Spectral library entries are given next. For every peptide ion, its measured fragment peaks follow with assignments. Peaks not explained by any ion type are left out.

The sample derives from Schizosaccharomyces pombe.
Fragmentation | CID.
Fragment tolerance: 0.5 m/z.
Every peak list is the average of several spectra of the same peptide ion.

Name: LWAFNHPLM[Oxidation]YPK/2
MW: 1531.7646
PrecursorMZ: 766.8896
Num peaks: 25
244.20 11 y2
300.30 16 b2
371.40 13 b3
407.40 16 y3
554.40 14 y4
581.80 21 y9++
617.50 100 y10++
632.50 12 b5
667.30 13 y5
710.60 49 y11++
741.30 26 a6
769.40 11 b6
883.50 18 y7-H2O
901.50 58 y7
902.60 27 y7 isotope
1015.50 50 y8
1016.60 20 y8 isotope
1098.60 15 a9
1126.60 22 b9
1162.50 32 y9
1163.50 17 y9 isotope
1233.50 34 y10
1234.50 27 y10 isotope
1289.60 36 b10
1290.60 19 b10 isotope
Conf.: 99%

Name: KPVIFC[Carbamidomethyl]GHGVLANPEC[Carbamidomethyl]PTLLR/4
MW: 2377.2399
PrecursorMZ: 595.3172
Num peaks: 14
380.40 11 y6++
493.50 12 y8++
540.80 58 b15+++
548.40 2 b10++
581.40 4 y5-H2O
586.00 6 y10++
599.40 3 y5
640.50 5 b12++
697.60 100 b13++
741.50 3 y6-H2O
759.40 38 y6
760.40 9 y6 isotope
810.60 32 b15++
890.60 13 b16++
Conf.: 99%

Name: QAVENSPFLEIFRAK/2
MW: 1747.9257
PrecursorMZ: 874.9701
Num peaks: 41
374.40 6 y3
410.40 5 b4-H2O
521.30 23 y4
522.30 5 y4 isotope
524.20 6 b5-H2O
561.10 9 y9++
604.60 11 y10++
611.40 9 b6-H2O
612.30 30 b6-NH3
613.40 8 b6-NH3 isotope
617.50 6 y5-NH3
634.50 39 y5
635.50 13 y5 isotope
661.60 19 y11++
725.90 13 y12++
745.60 7 y6-H2O
763.60 34 y6
764.50 12 y6 isotope
775.70 29 y13++
802.20 45 b14++ or y14-H2O++
811.20 8 y14++
969.60 6 b9-NH3
1023.70 10 y8
1024.60 5 y8 isotope
1097.70 7 b10-H2O
1102.70 8 y9-H2O
1103.80 9 y9-NH3
1120.70 100 y9
1121.70 60 y9 isotope
1189.60 7 y10-H2O
1207.70 35 y10
1208.70 20 y10 isotope
1304.70 5 y11-NH3
1321.80 24 y11
1322.80 19 y11 isotope
1433.70 5 y12-NH3
1450.70 15 y12
1451.70 13 y12 isotope
1514.70 6 b13-NH3
1515.70 5 b13-NH3 isotope
1549.70 9 y13
Conf.: 99%

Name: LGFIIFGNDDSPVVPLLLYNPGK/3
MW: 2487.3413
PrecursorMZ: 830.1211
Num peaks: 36
301.30 14 y3
415.30 31 y4
431.10 6 b4
508.00 67 y9++
544.40 19 b5
557.30 12 y10++
578.30 88 y5
579.30 13 y5 isotope
629.90 9 b12-H2O++
638.70 8 b12++
655.60 13 y12++
688.20 19 b13++
691.30 70 y6 or b6
729.10 11 b14-H2O++
737.80 33 b14++
786.70 13 b15++
804.50 22 y7
843.10 20 b16++
890.70 9 b17-H2O++ or y17-H2O++
917.60 8 y8
956.00 86 b18++
973.10 19 y18++
1014.60 87 y9
1015.70 25 y9 isotope
1037.50 62 b19++
1094.90 24 b20++
1113.70 7 y10
1143.10 10 b21++
1161.60 6 b11-H2O
1375.50 24 b13
1376.70 10 b13 isotope
1456.70 7 b14-H2O
1457.60 8 b14-NH3
1474.60 100 b14
1475.70 46 b14 isotope
1685.00 6 b16
Conf.: 99%

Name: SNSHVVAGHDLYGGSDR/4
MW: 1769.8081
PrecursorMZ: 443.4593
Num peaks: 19
136.10 7 Imm-Y
202.10 5 b2
290.10 6 y2
377.20 7 y3
417.10 20 y4-NH3
434.00 44 y4
491.30 43 y5
492.30 8 y5 isotope
503.00 13 b10++
524.20 100 y15+++
550.30 11 b11-H2O++
559.30 72 b11++
562.20 12 y16+++
574.30 24 y11++
624.40 5 b6
641.00 18 b12++
654.30 17 y6
655.40 5 y6 isotope
669.50 11 b13++
Conf.: 99%

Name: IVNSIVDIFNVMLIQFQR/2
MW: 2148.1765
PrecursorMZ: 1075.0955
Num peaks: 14
450.20 31 y3
578.40 100 y4
579.40 14 y4 isotope
691.30 32 y5
804.40 30 y6
969.00 14 y16++
1295.40 41 y10
1296.60 22 y10 isotope
1458.60 40 b13
1554.80 31 b14-NH3
1571.60 100 b14
1572.70 49 b14 isotope
1735.80 10 y14
1974.70 11 b17
Conf.: 99%